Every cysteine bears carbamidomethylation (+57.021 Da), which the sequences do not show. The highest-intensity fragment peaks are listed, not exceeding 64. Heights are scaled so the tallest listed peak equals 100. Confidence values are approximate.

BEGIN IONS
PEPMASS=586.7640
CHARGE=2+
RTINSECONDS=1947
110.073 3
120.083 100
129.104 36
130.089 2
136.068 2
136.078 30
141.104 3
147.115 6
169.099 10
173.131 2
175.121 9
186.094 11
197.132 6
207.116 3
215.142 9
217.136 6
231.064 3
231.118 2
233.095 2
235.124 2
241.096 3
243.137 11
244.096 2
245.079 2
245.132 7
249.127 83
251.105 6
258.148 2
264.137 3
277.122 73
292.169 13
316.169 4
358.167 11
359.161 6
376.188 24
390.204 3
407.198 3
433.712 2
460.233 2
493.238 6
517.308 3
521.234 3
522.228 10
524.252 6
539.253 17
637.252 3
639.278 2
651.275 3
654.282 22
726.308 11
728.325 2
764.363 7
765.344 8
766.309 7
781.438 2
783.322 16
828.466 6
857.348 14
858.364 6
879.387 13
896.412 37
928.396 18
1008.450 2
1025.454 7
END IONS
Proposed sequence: FQ(deam)LEDNYSR - very likely
PTMs: deamidation on Q2
Bonds covered: 6 of 8
Matched peaks: 120.08 immonium F, 136.08 immonium Y, 175.12 y1+, 245.08 internal-ED, 249.13 a2+, 277.12 b2+, 390.20 b3+, 407.20 y3-H2O+, 522.23 y4-NH3+, 539.25 y4+, 637.25 y5-NH3+, 654.28 y5+, 766.31 y6-NH3+, 783.32 y6+, 879.39 y7-NH3+, 896.41 y7+, 1025.45 y8+

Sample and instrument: Biological source: Homo sapiens. Fragment ions were generated by HCD.